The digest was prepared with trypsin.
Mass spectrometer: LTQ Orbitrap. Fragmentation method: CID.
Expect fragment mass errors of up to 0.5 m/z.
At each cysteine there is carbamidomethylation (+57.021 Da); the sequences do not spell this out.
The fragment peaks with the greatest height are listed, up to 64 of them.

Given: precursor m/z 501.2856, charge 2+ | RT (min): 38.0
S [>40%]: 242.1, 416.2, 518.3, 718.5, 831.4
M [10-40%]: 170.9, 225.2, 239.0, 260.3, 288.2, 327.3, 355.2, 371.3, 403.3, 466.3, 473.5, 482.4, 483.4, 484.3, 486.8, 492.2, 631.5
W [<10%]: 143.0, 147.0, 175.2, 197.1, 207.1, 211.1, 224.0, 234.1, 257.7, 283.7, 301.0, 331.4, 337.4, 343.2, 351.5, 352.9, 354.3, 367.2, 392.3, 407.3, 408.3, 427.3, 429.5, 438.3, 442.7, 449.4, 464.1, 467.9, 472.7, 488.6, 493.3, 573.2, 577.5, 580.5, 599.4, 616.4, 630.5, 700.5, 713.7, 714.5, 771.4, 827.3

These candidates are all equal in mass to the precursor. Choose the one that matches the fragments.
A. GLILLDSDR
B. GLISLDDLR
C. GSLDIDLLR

Select B (GLISLDDLR). Matching b and y ions: 8 for A, 15 for B and 7 for C.

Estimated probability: 99%
Interpreted peaks: 175.2 is y1 | 288.2 is y2 | 371.3 is b4 | 403.3 is y3 | 416.2 is y7 2+ | 466.3 is b5-H2O | 492.2 is precursor-H2O 2+ | 518.3 is y4 | 599.4 is b6 | 631.5 is y5 | 700.5 is y6-H2O | 714.5 is b7 | 718.5 is y6 | 831.4 is y7